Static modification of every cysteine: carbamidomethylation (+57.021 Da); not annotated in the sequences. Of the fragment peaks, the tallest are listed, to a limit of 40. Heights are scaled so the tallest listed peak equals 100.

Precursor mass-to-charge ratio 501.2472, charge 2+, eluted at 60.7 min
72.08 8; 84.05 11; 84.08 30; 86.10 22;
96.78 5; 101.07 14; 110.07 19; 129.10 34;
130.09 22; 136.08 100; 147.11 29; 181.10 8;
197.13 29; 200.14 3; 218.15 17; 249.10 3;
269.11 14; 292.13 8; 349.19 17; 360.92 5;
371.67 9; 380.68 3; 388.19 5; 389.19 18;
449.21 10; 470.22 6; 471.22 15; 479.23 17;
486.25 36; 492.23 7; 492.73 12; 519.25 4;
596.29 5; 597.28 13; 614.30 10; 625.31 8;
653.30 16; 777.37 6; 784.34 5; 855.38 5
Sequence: [Gln->pyro-Glu]-QLYQHMAK
Probability: 99%
Mods: cyclisation to pyroglutamate on the N-terminus; Elemental formula: C45H68N12O12S; Explained intensity: 83%; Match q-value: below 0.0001; Protein: Z-ring associated protein G (zapG, P0ADW5); Protein positions: 72-79; Species: Escherichia coli
Assigned peaks: 136.08 -> Y immonium | 486.25 -> y(4) | 129.10 -> y(1)-H2O | 84.08 -> K-NH3 immonium | 197.13 -> a(2) | 147.11 -> y(1) | 130.09 -> y(1)-NH3 | 86.10 -> L/I immonium | 110.07 -> H immonium | 389.19 -> y(6)^2 | 349.19 -> y(3) | 218.15 -> y(2) | 653.30 -> b(5) | 101.07 -> Q immonium | 269.11 -> int. HM | 597.28 -> y(5)-NH3 | 492.73 -> precursor-NH3^2 | 84.05 -> a(1) | 614.30 -> y(5) | 625.31 -> a(5) | 292.13 -> int. YQ | 777.37 -> y(6) | 388.19 -> b(3) | 784.34 -> b(6) | 855.38 -> b(7) | 200.14 -> y(2)-H2O | 380.68 -> y(6)-NH3^2

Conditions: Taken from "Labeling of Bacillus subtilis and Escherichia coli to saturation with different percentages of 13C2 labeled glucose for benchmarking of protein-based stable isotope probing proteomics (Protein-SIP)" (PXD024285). Organisms in this study: Escherichia coli and Bacillus subtilis subsp. subtilis 6051-HGW. The digest was prepared with trypsin. The spectra come from Q Exactive Plus, and fragmentation was by HCD.